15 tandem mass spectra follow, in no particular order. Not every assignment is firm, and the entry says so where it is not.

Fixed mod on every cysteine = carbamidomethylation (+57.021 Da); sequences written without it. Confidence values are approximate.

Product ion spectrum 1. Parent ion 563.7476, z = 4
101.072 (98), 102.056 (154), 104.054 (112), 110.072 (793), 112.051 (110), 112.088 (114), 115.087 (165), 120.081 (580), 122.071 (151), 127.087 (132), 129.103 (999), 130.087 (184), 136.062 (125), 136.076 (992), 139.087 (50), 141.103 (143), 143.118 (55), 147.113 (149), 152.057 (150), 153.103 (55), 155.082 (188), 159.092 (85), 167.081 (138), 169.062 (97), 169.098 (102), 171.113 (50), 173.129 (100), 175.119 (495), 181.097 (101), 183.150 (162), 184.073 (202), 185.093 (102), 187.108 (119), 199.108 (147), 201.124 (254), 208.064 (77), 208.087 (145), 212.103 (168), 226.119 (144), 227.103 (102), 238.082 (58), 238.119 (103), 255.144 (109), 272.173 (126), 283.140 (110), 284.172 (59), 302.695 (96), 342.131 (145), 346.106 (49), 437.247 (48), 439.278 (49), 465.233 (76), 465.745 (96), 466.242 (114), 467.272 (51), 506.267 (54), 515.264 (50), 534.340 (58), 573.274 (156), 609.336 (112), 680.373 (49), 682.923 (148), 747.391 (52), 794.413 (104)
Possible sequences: {"KVS(ph)M(ox)EYPEDPWNAPDLHK": "45%", "KVSM(ox)EY(ph)PEDPWNAPDLHK": "45%"}
Too few site-determining ions to place the modification firmly.
Fragment matches (best match):
mz,ion
147.113,y1
284.172,y2
609.336,y5
680.373,y6
794.413,y7
129.103,y1-H2O
130.087,y1-NH3
573.274,b5-H3PO4
283.140,internal-NAP
342.131,internal-PED
102.056,E immonium
104.054,M immonium
110.072,H immonium
136.076,Y immonium
159.092,W immonium

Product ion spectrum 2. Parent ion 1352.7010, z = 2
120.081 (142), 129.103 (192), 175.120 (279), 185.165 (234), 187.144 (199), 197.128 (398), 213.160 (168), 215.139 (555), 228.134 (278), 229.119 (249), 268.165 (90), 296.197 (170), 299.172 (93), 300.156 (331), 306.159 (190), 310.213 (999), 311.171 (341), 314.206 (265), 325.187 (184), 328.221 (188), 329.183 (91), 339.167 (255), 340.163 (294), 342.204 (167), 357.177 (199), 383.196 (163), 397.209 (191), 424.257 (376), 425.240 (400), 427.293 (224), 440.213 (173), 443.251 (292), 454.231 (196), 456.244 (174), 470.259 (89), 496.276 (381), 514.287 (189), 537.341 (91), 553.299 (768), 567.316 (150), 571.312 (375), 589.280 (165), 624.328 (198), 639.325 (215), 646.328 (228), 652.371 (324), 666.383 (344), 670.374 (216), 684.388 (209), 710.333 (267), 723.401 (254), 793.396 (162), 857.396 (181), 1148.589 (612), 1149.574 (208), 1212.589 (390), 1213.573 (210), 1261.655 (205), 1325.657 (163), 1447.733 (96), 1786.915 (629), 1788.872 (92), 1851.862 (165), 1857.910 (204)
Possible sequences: {"ITIVEAGVAPGGGAWLGGQLFSAM(ox)VMR": "85%", "ITIVEAGVAPGGGAWLGGQLFSAMVM(ox)R": "5%"}
Too few site-determining ions to place the modification firmly.
Fragment matches (best match):
mz,ion
175.120,y1
306.159,y2
710.333,y6
857.396,y7
1212.589,y11
1325.657,y12
215.139,b2
328.221,b3
427.293,b4
684.388,b7
1148.589,y11-CH4SO
1786.915,y18-CH4SO
197.128,b2-H2O
310.213,b3-H2O
666.383,b7-H2O
187.144,a2
228.134,internal-AGV
268.165,internal-VAP
296.197,internal-TIV-H2O
299.172,internal-GQL
300.156,internal-VEA
314.206,internal-TIV
325.187,internal-GVAP
340.163,internal-PGGGA
342.204,internal-IVE
357.177,internal-VEAG
443.251,internal-TIVE
120.081,F immonium

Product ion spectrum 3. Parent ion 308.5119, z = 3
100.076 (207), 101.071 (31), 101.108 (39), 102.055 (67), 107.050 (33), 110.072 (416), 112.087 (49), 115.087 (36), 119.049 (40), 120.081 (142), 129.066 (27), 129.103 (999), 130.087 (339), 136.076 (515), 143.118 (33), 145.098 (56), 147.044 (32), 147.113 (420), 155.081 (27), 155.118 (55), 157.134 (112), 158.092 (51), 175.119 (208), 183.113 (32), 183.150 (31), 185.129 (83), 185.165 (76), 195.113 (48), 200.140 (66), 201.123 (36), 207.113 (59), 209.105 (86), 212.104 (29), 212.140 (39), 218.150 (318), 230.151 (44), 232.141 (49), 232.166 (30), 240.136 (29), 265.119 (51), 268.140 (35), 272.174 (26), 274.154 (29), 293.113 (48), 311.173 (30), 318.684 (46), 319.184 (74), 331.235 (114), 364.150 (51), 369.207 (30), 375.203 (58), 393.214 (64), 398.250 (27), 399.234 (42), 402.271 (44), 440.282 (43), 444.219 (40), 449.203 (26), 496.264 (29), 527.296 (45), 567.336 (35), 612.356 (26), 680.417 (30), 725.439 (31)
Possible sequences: {"TKYEALAK": "99%"}
Fragment matches:
mz,ion
147.113,y1
218.150,y2
331.235,y3
402.271,y4
230.151,b2
393.214,b3
129.103,y1-H2O
130.087,y1-NH3
200.140,y2-H2O
201.123,y2-NH3
212.140,b2-H2O
375.203,b3-H2O
364.150,internal-YEA
101.108,K immonium
102.055,E immonium
136.076,Y immonium

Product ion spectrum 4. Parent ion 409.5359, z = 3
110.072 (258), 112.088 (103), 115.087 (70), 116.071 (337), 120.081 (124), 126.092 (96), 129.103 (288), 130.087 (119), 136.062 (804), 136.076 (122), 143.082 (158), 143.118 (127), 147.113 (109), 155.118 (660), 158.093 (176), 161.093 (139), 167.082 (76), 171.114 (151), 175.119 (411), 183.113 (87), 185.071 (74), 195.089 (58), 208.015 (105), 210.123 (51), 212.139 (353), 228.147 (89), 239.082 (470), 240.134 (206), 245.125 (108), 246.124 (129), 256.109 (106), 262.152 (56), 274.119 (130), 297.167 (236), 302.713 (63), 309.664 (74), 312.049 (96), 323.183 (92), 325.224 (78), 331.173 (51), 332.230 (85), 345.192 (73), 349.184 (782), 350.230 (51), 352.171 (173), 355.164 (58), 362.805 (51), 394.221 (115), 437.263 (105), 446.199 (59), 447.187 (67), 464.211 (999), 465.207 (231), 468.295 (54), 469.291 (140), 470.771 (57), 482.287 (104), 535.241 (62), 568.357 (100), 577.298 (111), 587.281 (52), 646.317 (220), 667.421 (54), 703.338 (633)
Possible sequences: {"STGS(ph)FVVHGKK": "50%", "S(ph)TGSFVVHGKK": "25%", "ST(ph)GSFVVHGKK": "15%"}
Too few site-determining ions to place the modification firmly.
Fragment matches (best match):
mz,ion
147.113,y1
332.230,y3
469.291,y4
568.357,y5
667.421,y6
129.103,y1-H2O
130.087,y1-NH3
470.771,y9-H3PO4++
161.093,a2
110.072,H immonium
120.081,F immonium

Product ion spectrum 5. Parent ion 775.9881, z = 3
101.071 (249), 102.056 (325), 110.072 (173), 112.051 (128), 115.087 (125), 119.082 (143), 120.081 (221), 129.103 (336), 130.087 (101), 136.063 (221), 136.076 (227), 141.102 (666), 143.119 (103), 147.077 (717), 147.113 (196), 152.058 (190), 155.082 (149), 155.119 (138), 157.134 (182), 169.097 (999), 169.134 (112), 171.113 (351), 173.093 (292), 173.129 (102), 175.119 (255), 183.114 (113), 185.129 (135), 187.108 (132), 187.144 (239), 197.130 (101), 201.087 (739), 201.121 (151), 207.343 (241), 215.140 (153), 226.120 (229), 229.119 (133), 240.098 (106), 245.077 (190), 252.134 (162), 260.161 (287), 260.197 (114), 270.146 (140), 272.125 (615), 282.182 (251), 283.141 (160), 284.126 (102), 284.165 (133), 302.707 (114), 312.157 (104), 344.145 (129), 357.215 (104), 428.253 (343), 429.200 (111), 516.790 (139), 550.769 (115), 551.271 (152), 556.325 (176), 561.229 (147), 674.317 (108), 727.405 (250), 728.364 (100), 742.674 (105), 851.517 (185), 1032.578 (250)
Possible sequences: {"AEAIDEVET(ph)LESDDDGEPALGA": "30%", "AEAIDEVETLES(ph)DDDGEPALGA": "30%", "anything else": "40%"}
Too few site-determining ions to place the modification firmly.
Fragment matches (best match):
mz,ion
147.077,y2
260.161,y3
428.253,y5
201.087,b2
272.125,b3
173.093,a2
282.182,internal-PAL
284.126,internal-GEP
344.145,internal-DEV
429.200,internal-EAID
102.056,E immonium

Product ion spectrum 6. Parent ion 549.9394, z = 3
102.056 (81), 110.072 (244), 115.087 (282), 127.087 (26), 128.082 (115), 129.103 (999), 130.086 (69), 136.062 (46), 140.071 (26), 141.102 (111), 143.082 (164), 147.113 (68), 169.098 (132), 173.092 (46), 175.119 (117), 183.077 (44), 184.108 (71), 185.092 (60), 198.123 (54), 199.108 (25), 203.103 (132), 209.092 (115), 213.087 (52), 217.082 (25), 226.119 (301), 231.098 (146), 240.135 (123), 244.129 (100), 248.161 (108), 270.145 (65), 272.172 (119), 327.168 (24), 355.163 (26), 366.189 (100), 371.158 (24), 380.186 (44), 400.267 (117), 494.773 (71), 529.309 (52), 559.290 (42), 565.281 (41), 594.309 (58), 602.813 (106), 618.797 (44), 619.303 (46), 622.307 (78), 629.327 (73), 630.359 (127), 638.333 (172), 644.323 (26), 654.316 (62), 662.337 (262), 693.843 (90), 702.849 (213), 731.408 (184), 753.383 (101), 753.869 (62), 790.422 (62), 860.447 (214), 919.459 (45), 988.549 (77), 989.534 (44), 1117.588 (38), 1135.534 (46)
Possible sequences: {"AATEASEKETTEKPR": "90%"}
Fragment matches:
mz,ion
175.119,y1
272.172,y2
400.267,y3
529.309,y4
630.359,y5
731.408,y6
860.447,y7
988.549,y8
494.773,y8++
1117.588,y9
559.290,y9++
602.813,y10++
638.333,y11++
702.849,y12++
753.383,y13++
143.082,b2
244.129,b3
629.327,y11-H2O++
693.843,y12-H2O++
226.119,b3-H2O
355.163,b4-H2O
115.087,a2
173.092,internal-AT
185.092,internal-TT-H2O
203.103,internal-TT
213.087,internal-TE-H2O
217.082,internal-SE
231.098,internal-TE
102.056,E immonium

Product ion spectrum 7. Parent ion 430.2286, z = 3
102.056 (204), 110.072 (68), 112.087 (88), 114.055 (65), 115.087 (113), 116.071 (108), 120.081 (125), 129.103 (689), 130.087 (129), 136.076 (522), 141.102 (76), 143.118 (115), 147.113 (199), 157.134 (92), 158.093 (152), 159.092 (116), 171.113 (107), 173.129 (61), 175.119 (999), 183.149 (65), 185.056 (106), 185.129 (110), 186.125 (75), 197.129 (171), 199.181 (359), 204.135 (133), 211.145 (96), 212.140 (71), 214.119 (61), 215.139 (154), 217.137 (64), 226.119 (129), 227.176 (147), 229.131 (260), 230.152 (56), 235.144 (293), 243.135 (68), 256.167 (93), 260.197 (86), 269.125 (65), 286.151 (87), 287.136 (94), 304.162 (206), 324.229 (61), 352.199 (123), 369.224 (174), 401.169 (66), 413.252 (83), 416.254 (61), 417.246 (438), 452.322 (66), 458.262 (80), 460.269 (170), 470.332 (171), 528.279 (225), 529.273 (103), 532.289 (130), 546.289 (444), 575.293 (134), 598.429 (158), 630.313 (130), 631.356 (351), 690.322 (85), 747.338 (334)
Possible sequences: {"TKLDDGLELER": "98%"}
Fragment matches:
mz,ion
175.119,y1
304.162,y2
417.246,y3
546.289,y4
230.152,b2
458.262,b4
630.313,b6
158.093,y1-NH3
286.151,y2-H2O
287.136,y2-NH3
528.279,y4-H2O
212.140,b2-H2O
401.169,internal-LDDG
102.056,E immonium
112.087,R-NH3 immonium

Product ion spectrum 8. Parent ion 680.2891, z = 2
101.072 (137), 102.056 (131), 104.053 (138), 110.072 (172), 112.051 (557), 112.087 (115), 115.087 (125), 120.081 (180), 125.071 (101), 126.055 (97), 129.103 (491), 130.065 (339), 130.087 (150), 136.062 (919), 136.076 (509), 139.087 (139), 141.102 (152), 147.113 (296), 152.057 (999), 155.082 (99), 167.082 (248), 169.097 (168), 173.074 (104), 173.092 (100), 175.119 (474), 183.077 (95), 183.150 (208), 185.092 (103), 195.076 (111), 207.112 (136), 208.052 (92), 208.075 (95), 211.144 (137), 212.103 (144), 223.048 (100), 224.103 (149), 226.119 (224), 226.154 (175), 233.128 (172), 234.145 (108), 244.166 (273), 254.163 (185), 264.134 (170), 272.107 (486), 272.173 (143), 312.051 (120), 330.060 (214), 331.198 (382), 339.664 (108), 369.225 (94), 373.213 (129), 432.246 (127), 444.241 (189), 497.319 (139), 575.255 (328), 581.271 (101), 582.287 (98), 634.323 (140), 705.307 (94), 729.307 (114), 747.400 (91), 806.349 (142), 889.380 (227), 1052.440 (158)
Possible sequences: {"S(ph)MAQDIAMTPSK": "90%"}
Fragment matches:
mz,ion
147.113,y1
234.145,y2
331.198,y3
432.246,y4
634.323,y6
129.103,y1-H2O
130.087,y1-NH3
272.107,b3-H3PO4
101.072,Q immonium
104.053,M immonium

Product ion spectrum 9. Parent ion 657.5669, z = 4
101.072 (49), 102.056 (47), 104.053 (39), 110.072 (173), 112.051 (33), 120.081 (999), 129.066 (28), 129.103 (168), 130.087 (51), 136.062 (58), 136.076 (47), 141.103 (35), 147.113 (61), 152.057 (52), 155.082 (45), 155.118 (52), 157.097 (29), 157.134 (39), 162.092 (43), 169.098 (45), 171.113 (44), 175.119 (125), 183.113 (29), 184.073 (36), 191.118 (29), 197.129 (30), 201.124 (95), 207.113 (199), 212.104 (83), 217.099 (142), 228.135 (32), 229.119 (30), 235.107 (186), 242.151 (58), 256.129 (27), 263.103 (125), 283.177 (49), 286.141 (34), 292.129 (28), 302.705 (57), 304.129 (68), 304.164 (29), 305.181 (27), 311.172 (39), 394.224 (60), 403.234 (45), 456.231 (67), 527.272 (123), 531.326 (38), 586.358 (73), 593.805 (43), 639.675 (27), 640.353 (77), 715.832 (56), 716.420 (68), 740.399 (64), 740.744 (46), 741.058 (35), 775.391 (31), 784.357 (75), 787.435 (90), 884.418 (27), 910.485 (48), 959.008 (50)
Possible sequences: {"FSSFGSPGTLS(ph)PRPSSPAFLAGHSR": "60%", "FSSFGSPGT(ph)LSPRPSSPAFLAGHSR": "20%", "FSSFGSPGTLSPRPSS(ph)PAFLAGHSR": "10%", "anything else": "10%"}
Too few site-determining ions to place the modification firmly.
Fragment matches (best match):
mz,ion
175.119,y1
456.231,y4
527.272,y5
640.353,y6
787.435,y7
740.399,y14++
235.107,b2
910.485,y18-H3PO4++
959.008,y19-H3PO4++
217.099,b2-H2O
304.129,b3-H2O
784.357,b15-H2O++
207.113,a2
101.072,internal-AG-CO
129.066,internal-AG
141.103,internal-PA-CO
155.082,internal-PG
169.098,internal-PA
242.151,internal-LAG
256.129,internal-PGT
292.129,internal-SFG
403.234,internal-AFLA
110.072,H immonium
120.081,F immonium

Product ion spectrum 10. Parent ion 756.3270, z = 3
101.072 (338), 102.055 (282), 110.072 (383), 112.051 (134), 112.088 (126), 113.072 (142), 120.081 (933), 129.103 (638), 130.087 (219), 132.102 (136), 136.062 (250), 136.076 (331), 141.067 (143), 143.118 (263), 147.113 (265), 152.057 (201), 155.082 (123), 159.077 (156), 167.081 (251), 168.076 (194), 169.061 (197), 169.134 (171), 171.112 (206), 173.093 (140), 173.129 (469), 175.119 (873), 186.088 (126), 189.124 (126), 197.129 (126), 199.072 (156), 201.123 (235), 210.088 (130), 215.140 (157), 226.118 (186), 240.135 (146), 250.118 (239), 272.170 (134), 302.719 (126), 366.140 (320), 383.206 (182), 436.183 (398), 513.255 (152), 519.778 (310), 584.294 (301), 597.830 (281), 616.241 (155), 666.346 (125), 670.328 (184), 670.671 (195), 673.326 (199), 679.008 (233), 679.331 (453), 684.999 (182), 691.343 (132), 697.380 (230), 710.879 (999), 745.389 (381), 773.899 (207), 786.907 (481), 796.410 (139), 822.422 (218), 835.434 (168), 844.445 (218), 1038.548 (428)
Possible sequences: {"QGES(ph)PTS(ph)PERPPFLASNHR": "90%", "QGESPT(ph)S(ph)PERPPFLASNHR": "5%"}
Too few site-determining ions to place the modification firmly.
Fragment matches (best match):
mz,ion
175.119,y1
513.255,y4
584.294,y5
697.380,y6
844.445,y7
1038.548,y9
519.778,y9++
597.830,y10++
710.879,y12++
186.088,b2
745.389,y13-H3PO4++
168.076,b2-H2O
169.061,b2-NH3
101.072,a1
383.206,internal-PER
102.055,E immonium
110.072,H immonium
112.088,R-NH3 immonium
120.081,F immonium

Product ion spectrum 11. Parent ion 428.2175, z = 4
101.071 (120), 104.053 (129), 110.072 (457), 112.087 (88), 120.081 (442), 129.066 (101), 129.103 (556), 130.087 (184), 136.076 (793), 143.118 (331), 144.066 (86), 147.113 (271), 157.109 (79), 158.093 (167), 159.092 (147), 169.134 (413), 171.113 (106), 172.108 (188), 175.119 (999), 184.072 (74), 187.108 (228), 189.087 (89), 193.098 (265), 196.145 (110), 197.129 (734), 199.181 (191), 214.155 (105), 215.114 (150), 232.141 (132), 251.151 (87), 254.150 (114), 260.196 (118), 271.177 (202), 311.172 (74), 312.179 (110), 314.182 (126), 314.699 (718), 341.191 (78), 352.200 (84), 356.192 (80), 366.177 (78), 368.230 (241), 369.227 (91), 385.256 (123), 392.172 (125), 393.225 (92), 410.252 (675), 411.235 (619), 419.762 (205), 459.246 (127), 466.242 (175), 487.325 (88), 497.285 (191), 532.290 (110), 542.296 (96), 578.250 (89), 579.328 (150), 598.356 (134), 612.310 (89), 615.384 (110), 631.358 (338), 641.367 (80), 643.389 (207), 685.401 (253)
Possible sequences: {"NDMNEIHLDSRPLR": "90%"}
Fragment matches:
mz,ion
175.119,y1
385.256,y3
314.699,y5++
497.285,y8++
157.109,y1-H2O
158.093,y1-NH3
368.230,y3-NH3
341.191,internal-SRP
366.177,internal-HLD
104.053,M immonium
110.072,H immonium
112.087,R-NH3 immonium

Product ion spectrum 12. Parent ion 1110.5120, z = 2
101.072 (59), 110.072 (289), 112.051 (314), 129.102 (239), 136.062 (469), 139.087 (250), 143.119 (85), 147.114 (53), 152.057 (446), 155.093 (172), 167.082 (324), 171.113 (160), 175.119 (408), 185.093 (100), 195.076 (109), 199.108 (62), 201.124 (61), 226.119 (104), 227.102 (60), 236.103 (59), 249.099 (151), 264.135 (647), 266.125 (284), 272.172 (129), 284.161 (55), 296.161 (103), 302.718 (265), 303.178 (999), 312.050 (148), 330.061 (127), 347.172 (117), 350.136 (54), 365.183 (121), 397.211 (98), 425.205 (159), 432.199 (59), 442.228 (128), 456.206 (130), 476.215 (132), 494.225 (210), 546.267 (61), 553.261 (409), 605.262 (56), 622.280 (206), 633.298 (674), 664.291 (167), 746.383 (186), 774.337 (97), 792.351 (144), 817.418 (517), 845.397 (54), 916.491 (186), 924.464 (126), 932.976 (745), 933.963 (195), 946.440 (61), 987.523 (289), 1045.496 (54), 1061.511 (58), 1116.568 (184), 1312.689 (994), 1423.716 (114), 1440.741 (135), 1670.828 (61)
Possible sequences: {"TSS(ph)PPTEQPVEAVAISQDQR": "50%", "T(ph)SSPPTEQPVEAVAISQDQR": "30%", "TS(ph)SPPTEQPVEAVAISQDQR": "15%"}
Too few site-determining ions to place the modification firmly.
Fragment matches (best match):
mz,ion
175.119,y1
303.178,y2
546.267,y4
633.298,y5
746.383,y6
817.418,y7
916.491,y8
987.523,y9
1116.568,y10
1312.689,y12
1440.741,y13
1670.828,y15
932.976,y17++
1423.716,y13-NH3
924.464,y17-NH3++
553.261,b6-H3PO4
143.119,internal-AV-CO
171.113,internal-AV
199.108,internal-PT
201.124,internal-IS
226.119,internal-QP
296.161,internal-PPT
397.211,internal-PVEA
425.205,internal-PPTE
101.072,Q immonium

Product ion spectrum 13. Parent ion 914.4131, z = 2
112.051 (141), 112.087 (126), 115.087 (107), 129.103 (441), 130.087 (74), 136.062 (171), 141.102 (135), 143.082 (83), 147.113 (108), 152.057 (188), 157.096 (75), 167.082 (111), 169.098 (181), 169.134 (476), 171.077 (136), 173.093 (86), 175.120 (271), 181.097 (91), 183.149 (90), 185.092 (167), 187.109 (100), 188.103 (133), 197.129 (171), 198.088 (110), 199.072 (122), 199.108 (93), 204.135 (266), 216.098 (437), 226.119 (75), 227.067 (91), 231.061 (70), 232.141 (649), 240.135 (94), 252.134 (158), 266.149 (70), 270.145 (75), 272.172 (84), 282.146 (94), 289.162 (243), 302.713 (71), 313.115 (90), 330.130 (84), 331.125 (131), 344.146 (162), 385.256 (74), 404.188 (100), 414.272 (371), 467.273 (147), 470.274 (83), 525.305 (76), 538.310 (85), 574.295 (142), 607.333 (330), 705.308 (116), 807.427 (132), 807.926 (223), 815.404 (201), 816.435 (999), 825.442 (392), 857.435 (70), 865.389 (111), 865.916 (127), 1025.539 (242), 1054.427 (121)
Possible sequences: {"RIQS(ph)AS(ph)PIPSINGDGR": "90%"}
Fragment matches:
mz,ion
175.120,y1
232.141,y2
404.188,y4
815.404,y8
1025.539,y10
467.273,b4-H3PO4
538.310,b5-H3PO4
705.308,b6-H3PO4
112.087,R-NH3 immonium

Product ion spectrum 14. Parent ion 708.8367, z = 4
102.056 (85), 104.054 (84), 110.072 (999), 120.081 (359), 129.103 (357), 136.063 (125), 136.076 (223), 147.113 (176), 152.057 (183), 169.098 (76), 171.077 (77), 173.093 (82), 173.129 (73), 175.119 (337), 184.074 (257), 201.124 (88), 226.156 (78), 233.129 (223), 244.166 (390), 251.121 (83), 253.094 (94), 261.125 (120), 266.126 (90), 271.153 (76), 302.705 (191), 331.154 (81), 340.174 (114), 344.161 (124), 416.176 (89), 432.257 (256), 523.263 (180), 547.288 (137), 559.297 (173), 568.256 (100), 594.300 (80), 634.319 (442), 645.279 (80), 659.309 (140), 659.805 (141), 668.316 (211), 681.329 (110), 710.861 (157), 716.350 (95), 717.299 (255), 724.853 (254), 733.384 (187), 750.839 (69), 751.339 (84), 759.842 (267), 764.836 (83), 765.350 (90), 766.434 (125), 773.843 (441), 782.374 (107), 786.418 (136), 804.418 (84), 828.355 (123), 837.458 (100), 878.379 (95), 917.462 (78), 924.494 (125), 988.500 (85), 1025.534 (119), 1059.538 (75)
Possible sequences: {"RNSGGTIGT(ph)NHNSGLPYTSAGNTHLPK as its M+1 isotope": "90%"}
Fragment matches:
mz,ion
147.113,y1
244.166,y2
766.434,y7
837.458,y8
924.494,y9
1025.534,y10
271.153,b2
645.279,b12++
717.299,b14++
773.843,b15++
129.103,y1-H2O
226.156,y2-H2O
634.319,y12-H2O++
340.174,b3-H2O
668.316,b14-H3PO4++
724.853,b15-H3PO4++
764.836,b15-H2O++
110.072,H immonium
136.076,Y immonium

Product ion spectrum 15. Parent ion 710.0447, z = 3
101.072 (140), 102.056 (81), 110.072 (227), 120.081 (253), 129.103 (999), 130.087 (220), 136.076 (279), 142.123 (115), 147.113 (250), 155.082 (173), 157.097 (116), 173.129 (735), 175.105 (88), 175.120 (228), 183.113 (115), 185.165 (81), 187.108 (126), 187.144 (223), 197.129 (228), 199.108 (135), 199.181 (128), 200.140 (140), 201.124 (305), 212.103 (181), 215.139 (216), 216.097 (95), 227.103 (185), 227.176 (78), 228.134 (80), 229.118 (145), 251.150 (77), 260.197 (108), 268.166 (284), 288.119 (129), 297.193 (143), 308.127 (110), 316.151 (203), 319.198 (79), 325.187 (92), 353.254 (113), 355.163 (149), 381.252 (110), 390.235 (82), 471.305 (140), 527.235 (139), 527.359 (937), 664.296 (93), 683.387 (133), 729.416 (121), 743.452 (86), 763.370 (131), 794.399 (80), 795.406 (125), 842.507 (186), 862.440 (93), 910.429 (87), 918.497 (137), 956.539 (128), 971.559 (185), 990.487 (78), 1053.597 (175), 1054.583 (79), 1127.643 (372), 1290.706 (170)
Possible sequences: {"TVDVNTGSLSTPGGISDPGLIK": "90%"}
Fragment matches:
mz,ion
147.113,y1
260.197,y2
187.144,y3++
527.359,y5
729.416,y7
842.507,y8
956.539,y10
1053.597,y11
201.124,b2
316.151,b3
129.103,y1-H2O
130.087,y1-NH3
183.113,b2-H2O
173.129,a2
212.103,internal-PGG
228.134,internal-GGI
268.166,internal-PGL
325.187,internal-PGGI
381.252,internal-PGLI

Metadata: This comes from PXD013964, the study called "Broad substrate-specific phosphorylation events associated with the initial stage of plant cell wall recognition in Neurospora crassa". The sample was prepared from Neurospora crassa. Protease: trypsin. Data were collected on Q Exactive.